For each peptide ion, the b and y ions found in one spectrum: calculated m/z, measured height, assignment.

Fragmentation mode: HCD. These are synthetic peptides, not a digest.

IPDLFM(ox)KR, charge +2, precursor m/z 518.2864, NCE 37
1) [922.482]=28 y7
2) [825.429]=81 y6
3) [710.402]=51 y5
4) [597.318]=39 y4
5) [461.744]=100 y7++
6) [450.249]=13 y3
7) [413.218]=6 y6++
8) [355.705]=13 y5++
9) [326.171]=28 b3
10) [303.214]=7 y2
11) [299.163]=4 y4++
12) [211.144]=9 b2
13) [175.119]=85 y1

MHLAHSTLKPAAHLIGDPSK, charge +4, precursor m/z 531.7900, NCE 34
1) [1105.600]=9 y11
2) [937.510]=3 y9
3) [897.478]=3 b17++
4) [891.451]=4 b8
5) [866.473]=3 y8
6) [836.462]=2 y16++
7) [778.366]=2 b7
8) [767.933]=4 y15++
9) [754.911]=4 b14++
10) [729.414]=18 y7
11) [665.037]=3 y19+++
12) [629.840]=3 b12++
13) [619.351]=12 y18+++
14) [617.351]=11 y12++
15) [616.330]=26 y6
16) [598.654]=16 b17+++
17) [590.287]=7 b5
18) [581.656]=4 y17+++
19) [557.977]=4 y16+++
20) [553.304]=19 y11++
21) [510.276]=8 b9++
22) [503.610]=9 b14+++
23) [503.246]=17 y5
24) [465.915]=11 b13+++
25) [453.228]=6 b4
26) [446.225]=4 y4
27) [433.740]=3 y8++
28) [389.687]=5 b7++
29) [382.191]=14 b3
30) [339.163]=3 b6++
31) [331.198]=100 y3
32) [295.647]=9 b5++
33) [269.107]=49 b2
34) [234.145]=16 y2
35) [147.113]=23 y1

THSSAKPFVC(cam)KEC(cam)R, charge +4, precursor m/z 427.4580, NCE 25
1) [1095.507]=1 y8
2) [998.455]=2 y7
3) [851.386]=7 y6
4) [752.318]=11 y5
5) [734.855]=1 y12++
6) [691.339]=1 y11++
7) [647.823]=4 y10++
8) [612.310]=8 b6
9) [592.287]=9 y4
10) [558.269]=1 b10++
11) [548.257]=100 y8++
12) [535.926]=11 y13+++
13) [499.731]=25 y7++
14) [490.239]=64 y12+++
15) [484.215]=19 b5
16) [478.253]=3 b9++
17) [464.192]=13 y3
18) [461.229]=9 y11+++
19) [428.719]=4 b8++
20) [426.197]=15 y6++
21) [413.178]=5 b4
22) [408.539]=2 y9+++
23) [376.663]=8 y5++
24) [365.841]=68 y8+++
25) [355.185]=3 b7++
26) [335.150]=11 y2
27) [326.146]=5 b3
28) [306.659]=3 b6++
29) [296.647]=1 y4++
30) [239.114]=34 b2
31) [175.119]=4 y1

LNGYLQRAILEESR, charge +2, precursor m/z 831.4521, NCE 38
1) [1487.785]=6 b13
2) [1400.753]=32 b12
3) [1271.711]=22 b11
4) [1142.668]=9 b10
5) [1029.584]=10 b9
6) [916.500]=8 b8
7) [845.463]=8 b7
8) [817.441]=36 y7
9) [774.910]=3 y13++
10) [746.404]=16 y6
11) [717.889]=10 y12++
12) [689.362]=5 b6
13) [633.320]=21 y5
14) [520.236]=12 y4
15) [458.754]=4 b8++
16) [448.219]=9 b4
17) [391.194]=26 y3
18) [285.156]=30 b3
19) [262.151]=100 y2
20) [228.134]=19 b2
21) [175.119]=55 y1

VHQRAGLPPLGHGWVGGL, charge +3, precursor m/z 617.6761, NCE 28
1) [1089.584]=21 y11
2) [992.531]=33 y10
3) [860.463]=26 b17++
4) [831.952]=27 b16++
5) [807.947]=9 y16++
6) [803.442]=26 b15++
7) [782.394]=12 y8
8) [762.437]=100 b7
9) [753.907]=23 b14++
10) [660.868]=43 b13++
11) [632.357]=16 b12++
12) [563.828]=8 b11++
13) [545.296]=43 y11++
14) [430.248]=34 b8++
15) [381.722]=51 b7++
16) [345.213]=13 y4
17) [325.180]=15 b6++
18) [246.145]=9 y3
19) [237.135]=16 b2
20) [189.123]=34 y2
21) [132.102]=32 y1

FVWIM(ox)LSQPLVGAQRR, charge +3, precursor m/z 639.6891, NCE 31
1) [1111.633]=2 y10
2) [896.542]=4 y8
3) [885.496]=3 y15++
4) [835.962]=47 y14++
5) [806.427]=3 b6
6) [742.922]=52 y13++
7) [686.380]=100 y12++
8) [612.862]=43 y11++
9) [587.337]=5 y5
10) [556.320]=26 y10++
11) [546.307]=3 b4
12) [512.804]=6 y9++
13) [448.775]=9 y8++
14) [433.223]=12 b3
15) [294.172]=2 y5++
16) [247.144]=18 b2
17) [175.119]=11 y1

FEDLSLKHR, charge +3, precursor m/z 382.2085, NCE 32
1) [868.500]=4 y7
2) [753.473]=18 y6
3) [640.389]=100 y5
4) [553.357]=41 y4
5) [499.275]=14 y8++
6) [440.273]=63 y3
7) [434.754]=18 y7++
8) [392.145]=4 b3
9) [377.240]=23 y6++
10) [320.698]=32 y5++
11) [312.178]=52 y2
12) [277.182]=7 y4++
13) [277.118]=5 b2
14) [220.640]=3 y3++
15) [175.119]=45 y1
16) [156.593]=2 y2++

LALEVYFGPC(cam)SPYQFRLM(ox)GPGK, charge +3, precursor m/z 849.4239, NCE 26
1) [1396.704]=3 y12
2) [1309.672]=6 y11
3) [1217.090]=3 y21++
4) [1181.572]=9 y20++
5) [1150.560]=2 b10
6) [1125.030]=24 y19++
7) [1060.508]=37 y18++
8) [1049.556]=1 y9
9) [1010.974]=85 y17++
10) [929.442]=69 y16++
11) [921.497]=2 y8
12) [893.477]=2 b8
13) [855.908]=100 y15++
14) [836.455]=4 b7
15) [827.397]=39 y14++
16) [778.871]=2 y13++
17) [698.856]=4 y12++
18) [689.387]=8 b6
19) [655.340]=4 y11++
20) [618.328]=1 y6
21) [526.324]=10 b5
22) [505.244]=1 y5
23) [427.255]=21 b4
24) [358.208]=5 y4
25) [301.187]=2 y3
26) [298.213]=10 b3
27) [185.128]=16 b2
28) [147.113]=2 y1

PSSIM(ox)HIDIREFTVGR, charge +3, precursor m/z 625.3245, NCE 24
1) [897.413]=23 b8
2) [888.957]=10 y15++
3) [845.441]=10 y14++
4) [801.925]=5 y13++
5) [782.387]=1 b7
6) [745.383]=10 y12++
7) [708.367]=1 y6
8) [671.865]=9 y11++
9) [603.336]=4 y10++
10) [546.793]=3 y9++
11) [532.244]=1 b5
12) [489.280]=100 y8++
13) [385.208]=1 b4
14) [272.124]=3 b3
15) [185.092]=4 b2
16) [175.119]=1 y1

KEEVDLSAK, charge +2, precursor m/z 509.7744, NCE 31
1) [890.447]=100 y8
2) [872.436]=24 b8
3) [801.399]=13 b7
4) [761.404]=69 y7
5) [714.367]=9 b6
6) [632.361]=21 y6
7) [601.283]=21 b5
8) [533.293]=21 y5
9) [486.256]=6 b4
10) [418.266]=41 y4
11) [387.187]=5 b3
12) [305.182]=29 y3
13) [258.145]=7 b2
14) [218.150]=25 y2
15) [147.113]=42 y1

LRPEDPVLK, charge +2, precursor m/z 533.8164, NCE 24
1) [920.520]=19 b8
2) [807.436]=25 b7
3) [797.440]=9 y7
4) [708.367]=3 b6
5) [611.315]=100 b5
6) [571.345]=2 y5
7) [496.288]=3 b4
8) [460.764]=3 b8++
9) [456.318]=86 y4
10) [404.222]=3 b7++
11) [354.687]=3 b6++
12) [270.192]=5 b2
13) [260.197]=21 y2
14) [147.113]=16 y1

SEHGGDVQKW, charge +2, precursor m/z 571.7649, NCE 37
1) [938.433]=3 b9
2) [926.448]=6 y8
3) [810.338]=33 b8
4) [789.389]=11 y7
5) [732.367]=1 y6
6) [682.279]=67 b7
7) [583.211]=100 b6
8) [560.319]=3 y4
9) [468.184]=10 b5
10) [463.728]=16 y8++
11) [461.251]=3 y3
12) [411.162]=15 b4
13) [354.141]=40 b3
14) [333.192]=43 y2
15) [292.109]=2 b6++
16) [217.082]=5 b2
17) [205.097]=15 y1

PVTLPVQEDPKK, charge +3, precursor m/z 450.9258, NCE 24
1) [979.509]=5 b9
2) [940.510]=35 y8
3) [843.457]=7 y7
4) [744.389]=71 y6
5) [735.440]=3 b7
6) [627.359]=12 y11++
7) [616.330]=49 y5
8) [607.381]=24 b6
9) [577.824]=31 y10++
10) [527.301]=11 y9++
11) [508.313]=38 b5
12) [487.287]=14 y4
13) [470.759]=69 y8++
14) [411.260]=100 b4
15) [372.698]=12 y6++
16) [372.261]=57 y3
17) [308.669]=2 y5++
18) [298.176]=13 b3
19) [275.208]=1 y2
20) [197.128]=22 b2
21) [186.634]=15 y3++
22) [147.113]=7 y1

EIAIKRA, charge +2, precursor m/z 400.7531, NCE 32
1) [671.456]=4 y6
2) [558.372]=100 y5
3) [487.335]=43 y4
4) [374.251]=42 y3
5) [356.229]=10 b6++
6) [336.232]=6 y6++
7) [279.690]=17 y5++
8) [246.156]=7 y2
9) [244.171]=6 y4++
10) [243.134]=7 b2